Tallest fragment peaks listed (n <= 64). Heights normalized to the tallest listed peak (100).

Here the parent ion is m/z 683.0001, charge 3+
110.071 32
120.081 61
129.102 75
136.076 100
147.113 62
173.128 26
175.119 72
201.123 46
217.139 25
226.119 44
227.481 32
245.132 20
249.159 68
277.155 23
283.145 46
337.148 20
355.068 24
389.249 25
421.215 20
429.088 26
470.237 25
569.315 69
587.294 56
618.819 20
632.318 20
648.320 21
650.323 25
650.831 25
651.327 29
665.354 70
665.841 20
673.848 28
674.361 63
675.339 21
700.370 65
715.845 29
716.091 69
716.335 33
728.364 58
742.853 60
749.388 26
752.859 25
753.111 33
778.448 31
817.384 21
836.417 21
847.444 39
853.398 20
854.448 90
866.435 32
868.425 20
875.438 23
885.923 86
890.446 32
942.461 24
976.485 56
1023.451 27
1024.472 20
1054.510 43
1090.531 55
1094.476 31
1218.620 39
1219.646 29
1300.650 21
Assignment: YLGTQPEPDAVGLDSGHIR with a sodium ion in place of a proton (+21.982 Da); the site is not settled
Probability correct: 90%
Species: Bos taurus | Observed mass: 2045.978 Da
Fragment annotation: 175.119 [y_1], 569.315 [y_5], 854.448 [y_8], 618.819 [y_12++], 742.853 [y_14++], 885.923 [y_17++], 942.461 [y_18++], 277.155 [b_2], 1094.476 [b_10], 1218.620 [y_12-H2O], 249.159 [a_2], 110.071 [immonium H], 136.076 [immonium Y]

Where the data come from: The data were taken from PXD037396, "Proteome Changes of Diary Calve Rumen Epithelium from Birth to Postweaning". In terms of species, the sample is from Bos taurus. Sample conditions: strain: Holstein; material: rumen epithelium. Protein digestion was performed with trypsin. Spectra from Q Exactive HF, fragmentation method HCD.